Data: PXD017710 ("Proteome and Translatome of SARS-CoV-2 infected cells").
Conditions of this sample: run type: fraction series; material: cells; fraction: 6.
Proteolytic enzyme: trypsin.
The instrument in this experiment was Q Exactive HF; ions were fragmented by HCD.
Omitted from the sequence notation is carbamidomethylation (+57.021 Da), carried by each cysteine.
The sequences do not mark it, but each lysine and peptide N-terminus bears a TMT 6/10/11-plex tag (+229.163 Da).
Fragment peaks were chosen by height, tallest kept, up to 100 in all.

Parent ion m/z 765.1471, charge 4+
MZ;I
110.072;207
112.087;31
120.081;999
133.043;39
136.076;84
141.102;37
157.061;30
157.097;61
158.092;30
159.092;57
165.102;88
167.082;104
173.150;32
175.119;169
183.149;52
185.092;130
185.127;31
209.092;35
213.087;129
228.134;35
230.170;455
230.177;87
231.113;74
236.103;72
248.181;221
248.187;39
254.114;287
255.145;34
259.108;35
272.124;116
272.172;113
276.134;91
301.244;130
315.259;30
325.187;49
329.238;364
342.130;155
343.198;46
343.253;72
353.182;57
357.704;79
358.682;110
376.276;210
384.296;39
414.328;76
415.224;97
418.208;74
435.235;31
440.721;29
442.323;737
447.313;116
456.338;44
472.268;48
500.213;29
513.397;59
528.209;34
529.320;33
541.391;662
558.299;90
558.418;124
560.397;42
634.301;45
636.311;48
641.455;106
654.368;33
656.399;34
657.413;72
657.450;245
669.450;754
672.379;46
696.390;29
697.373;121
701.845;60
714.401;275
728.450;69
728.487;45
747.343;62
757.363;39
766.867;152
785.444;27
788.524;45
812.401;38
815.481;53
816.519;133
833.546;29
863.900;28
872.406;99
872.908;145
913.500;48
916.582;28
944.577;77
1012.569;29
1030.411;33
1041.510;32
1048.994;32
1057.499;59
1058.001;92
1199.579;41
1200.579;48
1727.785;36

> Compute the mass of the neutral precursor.
Subtract 1.00728 from the m/z and multiply the result by 4: 3056.559 Da.

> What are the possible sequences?
* VIVQFQPSSVPDEWGTTQDGQTRPR: 0.99

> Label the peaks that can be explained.
  112.087 R-NH3 immonium
  120.081 F immonium
  157.097 int(PS-CO)
  158.092 y1-NH3
  159.092 W immonium
  167.082 int(PS-H2O)
  175.119 y1
  185.092 int(PS)
  213.087 int(PD)
  228.134 int(VQ)
  230.170 whole tag
  254.114 int(PSS-H2O)
  255.145 y2-NH3
  272.124 int(PSS)
  272.172 y2
  276.134 int(QF)
  301.244 a1
  329.238 b1
  342.130 int(PDE)
  357.704 y6(2+)
  414.328 a2
  442.323 b2
  513.397 a3
  528.209 int(PDEW)
  529.320 y4
  541.391 b3
  641.455 a4
  669.450 b4
  696.390 y6-H2O
  697.373 y6-NH3
  701.845 y12(2+)
  714.401 y6
  757.363 y13-H2O(2+)
  788.524 a5
  812.401 y7-NH3
  816.519 b5
  863.900 y15-NH3(2+)
  872.406 y15(2+)
  872.908 y15(2+) iso1
  916.582 a6
  944.577 b6
  1041.510 y9-NH3
  1048.994 y19-NH3(2+)
  1057.499 y19(2+)
  1058.001 y19(2+) iso1
  1199.579 y11-NH3
  1200.579 y11-NH3 iso1

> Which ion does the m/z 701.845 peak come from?
m/z: 701.845 | Ion: y12(2+) | Description: the last 12 residues (WGTTQDGQTRPR), charge 2+

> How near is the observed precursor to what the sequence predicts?
The error is +2.4 ppm, given a calculated m/z of 765.1452.

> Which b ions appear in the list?
b1, b2, b3, b4, b5 and b6.

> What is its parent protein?
SEC23-interacting protein (SEC23IP, Q9Y6Y8), residues 398 to 422.